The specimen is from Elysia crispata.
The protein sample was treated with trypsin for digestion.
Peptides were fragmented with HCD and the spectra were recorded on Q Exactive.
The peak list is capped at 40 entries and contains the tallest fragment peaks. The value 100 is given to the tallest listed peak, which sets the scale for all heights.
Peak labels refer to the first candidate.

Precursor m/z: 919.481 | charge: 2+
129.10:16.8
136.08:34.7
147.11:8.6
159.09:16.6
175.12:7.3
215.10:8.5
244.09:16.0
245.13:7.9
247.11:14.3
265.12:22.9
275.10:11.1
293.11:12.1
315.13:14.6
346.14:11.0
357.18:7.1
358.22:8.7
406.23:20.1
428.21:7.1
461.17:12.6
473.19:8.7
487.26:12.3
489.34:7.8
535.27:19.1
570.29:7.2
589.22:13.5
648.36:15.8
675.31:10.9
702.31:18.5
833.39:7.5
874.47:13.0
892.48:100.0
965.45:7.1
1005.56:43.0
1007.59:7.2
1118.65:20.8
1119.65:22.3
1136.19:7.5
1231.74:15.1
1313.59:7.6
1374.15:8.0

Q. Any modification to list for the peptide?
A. Negative.

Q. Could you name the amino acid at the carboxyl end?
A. The residue is lysine (K).

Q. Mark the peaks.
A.
y1-18	129.10
immonium Y	136.08
y1	147.11
internal DQ	244.09
internal PF	245.13
a2	265.12
b2-18	275.10
b2	293.11
internal ADQ	315.13
b3-18	346.14
internal DQL	357.18
internal IPF	358.22
y4	406.23
internal ADQL	428.21
b4-18	461.17
internal PFLE	487.26
y5	535.27
b5-18	589.22
y6	648.36
b6-18	702.31
b7	833.39
y8-18	874.47
y8	892.48
y9	1005.56
y10	1118.65
y10 isotope	1119.65
y11	1231.74

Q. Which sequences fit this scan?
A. EYADQLLIPFLETSAK
Reliability: 0.99